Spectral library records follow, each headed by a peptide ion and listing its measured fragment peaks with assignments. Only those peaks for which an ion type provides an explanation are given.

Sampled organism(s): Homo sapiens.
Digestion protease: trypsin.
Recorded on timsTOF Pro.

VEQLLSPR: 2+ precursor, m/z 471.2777
Mz 842.470 Int 41.8 = y7
Mz 825.455 Int 9.4 = y7-17
Mz 713.432 Int 100.0 = y6
Mz 696.404 Int 31.8 = y6-17
Mz 695.424 Int 8.4 = y6-18
Mz 585.373 Int 88.5 = y5
Mz 568.354 Int 3.8 = y5-17
Mz 462.266 Int 3.1 = prec-18^2+
Mz 455.260 Int 3.4 = y4-17
Mz 371.194 Int 2.6 = internal EQL
Mz 359.204 Int 28.1 = y3
Mz 357.179 Int 5.3 = b3
Mz 348.214 Int 16.1 = y6-18^2+
Mz 342.179 Int 8.5 = y3-17
Mz 272.171 Int 4.8 = y2
Mz 255.144 Int 14.1 = y2-17
Mz 229.118 Int 2.8 = b2
Conf.: 99%

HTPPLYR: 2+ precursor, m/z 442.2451
Mz 746.416 Int 18.7 = y6
Mz 728.412 Int 2.3 = y6-18
Mz 645.372 Int 100.0 = y5
Mz 628.346 Int 31.2 = y5-17
Mz 548.321 Int 43.3 = y4
Mz 531.293 Int 8.0 = y4-17
Mz 528.297 Int 1.7 = b5-18
Mz 471.264 Int 4.6 = internal PPLY
Mz 451.267 Int 9.1 = y3
Mz 433.244 Int 4.6 = prec-18^2+
Mz 373.715 Int 2.0 = y6^2+
Mz 338.184 Int 6.2 = y2
Mz 321.160 Int 3.9 = y2-17
Mz 308.199 Int 6.1 = internal PPL
Mz 296.164 Int 1.8 = internal TPP
Mz 239.118 Int 1.8 = b2
Conf.: 99%

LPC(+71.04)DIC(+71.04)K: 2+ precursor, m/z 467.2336
Mz 820.370 Int 71.2 = y6
Mz 723.314 Int 84.8 = y5
Mz 613.301 Int 4.0 = b5
Mz 585.304 Int 5.7 = a5
Mz 549.271 Int 30.2 = y4
Mz 532.243 Int 3.6 = y4-17
Mz 500.218 Int 30.3 = b4
Mz 472.221 Int 12.7 = a4
Mz 434.241 Int 12.9 = y3
Mz 410.689 Int 100.0 = y6^2+
Mz 403.163 Int 13.6 = internal C(+71.04)DI
Mz 402.175 Int 8.3 = y6-17^2+
Mz 387.137 Int 34.0 = internal PC(+71.04)D
Mz 321.160 Int 43.8 = y2
Mz 290.080 Int 6.7 = internal C(+71.04)D
Conf.: 98%